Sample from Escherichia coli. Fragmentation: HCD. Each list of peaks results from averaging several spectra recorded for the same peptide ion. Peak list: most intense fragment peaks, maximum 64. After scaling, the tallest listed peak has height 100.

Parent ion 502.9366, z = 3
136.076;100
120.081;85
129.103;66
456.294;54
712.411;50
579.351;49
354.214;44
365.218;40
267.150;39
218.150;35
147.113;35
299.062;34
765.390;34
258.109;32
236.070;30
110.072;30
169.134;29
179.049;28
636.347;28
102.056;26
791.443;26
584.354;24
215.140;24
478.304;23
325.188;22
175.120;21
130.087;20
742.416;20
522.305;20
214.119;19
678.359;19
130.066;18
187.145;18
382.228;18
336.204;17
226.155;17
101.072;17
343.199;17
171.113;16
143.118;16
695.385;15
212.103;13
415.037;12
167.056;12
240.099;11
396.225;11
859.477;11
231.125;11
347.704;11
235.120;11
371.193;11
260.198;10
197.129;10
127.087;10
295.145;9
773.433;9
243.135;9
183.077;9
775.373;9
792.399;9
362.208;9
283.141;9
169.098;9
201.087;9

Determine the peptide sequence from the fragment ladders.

Precursor record: m/z 502.9366 | charge 3+ | neutral mass 1505.788 Da.

From a start of water plus a proton (19.018), the y ions read from the C-terminal end:
y1 147.113: +128.095 = K
y2 218.150: +71.037 = A
y3 365.218: +147.068 = F
y4 478.304: +113.086 = L/I
y5 579.351: +101.047 = T
y6 742.416: +163.065 = Y
Intact peptide (MH+) less the final y ion: 764.38 = an unassigned stretch

b series, N-terminal end first, starting from the mass of a proton (1.007):
b2 226.155: +225.148 = a gap (could be K + P, in either order)
b3 354.214: +128.059 = Q
b5 522.305: +168.091 = a gap (could be A + P, in either order)
b6 636.347: +114.042 = N
b7 765.390: +129.043 = E

Putting the steps together: {225.148}Q{168.091}NEYTLFAK. This is not a full sequence. Any L could be I.

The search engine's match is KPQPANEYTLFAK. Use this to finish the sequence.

KP accounts for the 225.148 gap (calc. 225.148).
PA accounts for the 168.091 gap (calc. 168.090).
The whole peptide comes to 1505.788 Da, against 1505.788 measured.

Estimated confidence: 0.99
Annotation: 136.076 -> imm Y, 120.081 -> imm F, 129.103 -> y1-H2O, 579.351 -> y5, 354.214 -> b3, 365.218 -> y3, 218.150 -> y2, 147.113 -> y1, 765.390 -> b7, 636.347 -> b6, 102.056 -> imm E, 478.304 -> y4, 130.087 -> y1-NH3, 742.416 -> y6, 522.305 -> b5, 336.204 -> b3-H2O, 226.155 -> b2, 101.072 -> imm Q, 362.208 -> internal TLF, 283.141 -> internal PAN, 169.098 -> b3-NH3(2+)